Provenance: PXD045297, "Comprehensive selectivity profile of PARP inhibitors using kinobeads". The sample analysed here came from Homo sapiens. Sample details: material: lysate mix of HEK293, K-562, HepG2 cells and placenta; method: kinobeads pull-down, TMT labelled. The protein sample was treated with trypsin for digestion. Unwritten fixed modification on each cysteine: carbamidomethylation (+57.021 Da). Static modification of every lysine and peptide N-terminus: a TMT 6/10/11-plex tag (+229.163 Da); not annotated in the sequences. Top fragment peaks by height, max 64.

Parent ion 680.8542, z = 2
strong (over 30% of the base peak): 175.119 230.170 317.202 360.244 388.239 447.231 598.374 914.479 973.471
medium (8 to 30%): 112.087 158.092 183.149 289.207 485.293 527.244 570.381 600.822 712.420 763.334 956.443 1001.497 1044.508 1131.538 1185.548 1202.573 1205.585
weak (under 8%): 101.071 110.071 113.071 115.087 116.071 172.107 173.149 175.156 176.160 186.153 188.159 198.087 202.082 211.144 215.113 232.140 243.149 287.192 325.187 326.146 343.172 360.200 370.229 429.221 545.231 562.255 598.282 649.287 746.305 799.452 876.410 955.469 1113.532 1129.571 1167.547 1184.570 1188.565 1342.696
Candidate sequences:
1) SAPINSDSQGR - 0.99
Chemical formula: C52[13C]4H94N17[15N]O21; Explained intensity: 80%; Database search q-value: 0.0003; Protein: Phosphatidylinositol 5-phosphate 4-kinase type-2 beta (PIP4K2B, P78356); Residues: 124-134; Order not fixed by the main ion series: none
Annotation: 175.119 (y1), 232.140 (y2), 360.200 (y3), 447.231 (y4), 562.255 (y5), 649.287 (y6), 763.334 (y7), 876.410 (y8), 973.471 (y9), 1044.508 (y10), 317.202 (b1), 388.239 (b2), 485.293 (b3), 598.374 (b4), 712.420 (b5), 799.452 (b6), 914.479 (b7), 1129.571 (b9), 158.092 (y1-NH3), 215.113 (y2-NH3), 343.172 (y3-NH3), 429.221 (y4-H2O), 545.231 (y5-NH3), 746.305 (y7-NH3), 955.469 (y9-H2O), 956.443 (y9-NH3), 370.229 (b2-H2O), 289.207 (a1), 360.244 (a2), 570.381 (a4), 183.149 (int PI-CO), 202.082 (int NS), 211.144 (int PI), 325.187 (int PIN), 527.244 (int PINSD), 101.071 (imm. Q), 112.087 (imm. R-NH3), 230.170 (tag ion)